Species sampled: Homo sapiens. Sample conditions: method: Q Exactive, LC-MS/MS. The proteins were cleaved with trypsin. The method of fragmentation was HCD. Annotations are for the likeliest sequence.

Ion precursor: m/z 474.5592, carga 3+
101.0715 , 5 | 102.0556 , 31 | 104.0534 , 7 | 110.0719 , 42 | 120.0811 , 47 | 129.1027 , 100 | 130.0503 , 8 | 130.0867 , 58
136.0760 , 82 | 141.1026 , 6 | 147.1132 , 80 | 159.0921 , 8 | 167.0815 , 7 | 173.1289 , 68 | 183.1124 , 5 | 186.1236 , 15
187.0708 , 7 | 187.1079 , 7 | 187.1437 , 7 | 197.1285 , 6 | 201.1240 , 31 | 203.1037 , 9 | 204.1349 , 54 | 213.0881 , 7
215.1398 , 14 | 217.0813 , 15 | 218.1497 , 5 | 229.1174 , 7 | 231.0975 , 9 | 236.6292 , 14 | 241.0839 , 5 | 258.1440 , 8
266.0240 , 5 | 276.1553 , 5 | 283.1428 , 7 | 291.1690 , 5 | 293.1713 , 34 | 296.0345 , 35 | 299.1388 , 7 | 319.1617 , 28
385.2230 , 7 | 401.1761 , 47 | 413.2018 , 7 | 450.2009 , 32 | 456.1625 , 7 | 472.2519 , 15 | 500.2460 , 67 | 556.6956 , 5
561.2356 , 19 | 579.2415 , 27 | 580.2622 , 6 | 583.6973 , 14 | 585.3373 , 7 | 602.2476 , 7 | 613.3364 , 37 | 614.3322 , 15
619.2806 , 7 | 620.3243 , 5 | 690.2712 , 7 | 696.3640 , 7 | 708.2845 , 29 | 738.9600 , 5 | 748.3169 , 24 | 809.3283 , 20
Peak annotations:
| m/z | ion |
|---|---|
| 147.1132 | y(1) +K |
| 204.1349 | y(2) +G |
| 319.1617 | y(3) +N[+0.9840] |
| 450.2009 | y(4) +M |
| 579.2415 | y(5) +E |
| 708.2845 | y(6) +E |
| 809.3283 | y(7) +T |
| 401.1761 | b(3) +DER |
| 500.2460 | b(4) +V |
| 613.3364 | b(5) +I |
| 129.1027 | y(1)-H2O |
| 130.0867 | y(1)-NH3 |
| 186.1236 | y(2)-H2O |
| 187.1079 | y(2)-NH3 |
| 561.2356 | y(5)-H2O |
| 690.2712 | y(6)-H2O |
| 696.3640 | b(6)-H2O |
| 413.2018 | b(7)-H2O^2 |
| 217.0813 | a(2) |
| 472.2519 | a(4) |
| 585.3373 | a(5) |
| 187.1437 | int(IT-CO) |
| 197.1285 | int(IT-H2O) |
| 203.1037 | int(TE-CO) |
| 213.0881 | int(TE-H2O) |
| 215.1398 | int(IT) |
| 231.0975 | int(TE) |
| 102.0556 | Imm-E |
| 104.0534 | Imm-M |
Call: DERVITEEMN[+0.9840]GK (99%)
Explained intensity: 58%